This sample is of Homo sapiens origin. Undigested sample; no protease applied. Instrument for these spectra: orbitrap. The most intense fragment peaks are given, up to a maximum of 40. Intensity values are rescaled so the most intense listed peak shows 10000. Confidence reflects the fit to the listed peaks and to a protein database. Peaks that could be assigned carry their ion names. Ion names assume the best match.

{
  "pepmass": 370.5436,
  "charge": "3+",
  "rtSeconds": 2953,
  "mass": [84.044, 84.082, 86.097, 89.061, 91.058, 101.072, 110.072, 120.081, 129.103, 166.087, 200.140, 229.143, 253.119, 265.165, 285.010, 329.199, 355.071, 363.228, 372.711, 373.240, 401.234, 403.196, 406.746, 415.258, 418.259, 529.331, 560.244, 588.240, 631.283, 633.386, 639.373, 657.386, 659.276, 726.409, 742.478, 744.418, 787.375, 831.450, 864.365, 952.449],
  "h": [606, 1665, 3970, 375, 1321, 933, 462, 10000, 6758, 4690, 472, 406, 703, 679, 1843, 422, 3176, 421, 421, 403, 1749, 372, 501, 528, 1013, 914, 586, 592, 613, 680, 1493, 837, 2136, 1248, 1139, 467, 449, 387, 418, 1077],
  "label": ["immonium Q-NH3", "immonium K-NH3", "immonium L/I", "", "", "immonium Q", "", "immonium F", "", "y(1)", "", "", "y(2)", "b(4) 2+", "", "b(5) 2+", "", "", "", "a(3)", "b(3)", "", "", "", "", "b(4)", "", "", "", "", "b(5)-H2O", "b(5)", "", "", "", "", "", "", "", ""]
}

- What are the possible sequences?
  RLMKQISSF
Match confidence: good
Other contenders: RLMKQSISF, speculative
The order of two neighbouring residues is in doubt.

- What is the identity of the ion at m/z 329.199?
  That's b(5) 2+ at m/z 329.199, in other words the first 5 residues (RLMKQ), charge 2+.

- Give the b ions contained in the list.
  b3, b4 and b5.

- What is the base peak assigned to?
  It is immonium F at m/z 120.081: the immonium ion of phenylalanine.